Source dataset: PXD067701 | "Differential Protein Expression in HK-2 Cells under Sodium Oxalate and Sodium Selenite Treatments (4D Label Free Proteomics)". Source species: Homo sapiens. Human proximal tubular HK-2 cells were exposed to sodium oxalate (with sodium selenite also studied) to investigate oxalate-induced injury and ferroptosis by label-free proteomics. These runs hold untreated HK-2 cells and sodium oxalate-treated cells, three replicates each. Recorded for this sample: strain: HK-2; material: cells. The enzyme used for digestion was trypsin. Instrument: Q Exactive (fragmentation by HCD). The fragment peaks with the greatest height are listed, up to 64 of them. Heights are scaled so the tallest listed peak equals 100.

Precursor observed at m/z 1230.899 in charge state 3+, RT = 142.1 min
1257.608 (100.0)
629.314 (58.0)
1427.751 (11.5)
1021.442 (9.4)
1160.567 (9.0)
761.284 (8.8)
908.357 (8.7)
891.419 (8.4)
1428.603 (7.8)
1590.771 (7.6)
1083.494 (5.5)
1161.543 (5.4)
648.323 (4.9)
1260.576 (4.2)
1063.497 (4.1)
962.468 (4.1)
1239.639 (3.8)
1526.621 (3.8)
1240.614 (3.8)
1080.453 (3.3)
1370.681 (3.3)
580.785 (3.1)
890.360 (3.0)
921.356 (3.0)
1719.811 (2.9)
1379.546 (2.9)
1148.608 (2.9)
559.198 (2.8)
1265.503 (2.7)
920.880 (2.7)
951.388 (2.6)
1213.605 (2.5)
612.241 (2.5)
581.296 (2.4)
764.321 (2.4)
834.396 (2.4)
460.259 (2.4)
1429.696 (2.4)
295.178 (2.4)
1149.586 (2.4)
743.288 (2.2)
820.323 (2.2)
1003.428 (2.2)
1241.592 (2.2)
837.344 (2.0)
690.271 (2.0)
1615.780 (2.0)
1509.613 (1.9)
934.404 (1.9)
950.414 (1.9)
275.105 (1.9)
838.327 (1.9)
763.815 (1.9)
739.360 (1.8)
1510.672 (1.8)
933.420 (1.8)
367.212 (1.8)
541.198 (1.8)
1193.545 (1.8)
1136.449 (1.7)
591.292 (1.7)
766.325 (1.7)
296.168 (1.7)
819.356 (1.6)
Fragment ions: 460.259 y4, 591.292 y5, 648.323 y6, 834.396 y7, 891.419 y8, 962.468 y9, 1063.497 y10, 1160.567 y11, 580.785 y11++, 1257.608 y12, 629.314 y12++, 1370.681 y13, 1590.771 y15, 1719.811 y16, 559.198 b6, 761.284 b8, 908.357 b9, 1021.442 b10, 1136.449 b11, 1265.503 b12, 1379.546 b13, 1526.621 b14, 541.198 b6-H2O, 1003.428 b10-H2O, 1509.613 b14-NH3
Shortlist:
1. AAGDDEAMFIDENFC(cam)TALEYGLPPTAGWGMGIDR (confidence 99%)
PTMs: carbamidomethylation on C15 | Formula: C161H236N40O54S3 | Calculated mass: 3689.6113 Da | Matched intensity: 70% | From protein: Lysine--tRNA ligase (KARS1, Q15046) | Protein positions: 520-553 | Organism: Homo sapiens | Residues the ladder does not order: A1-E6, A7-M8, C15-L18, Y20-G21, G31-R34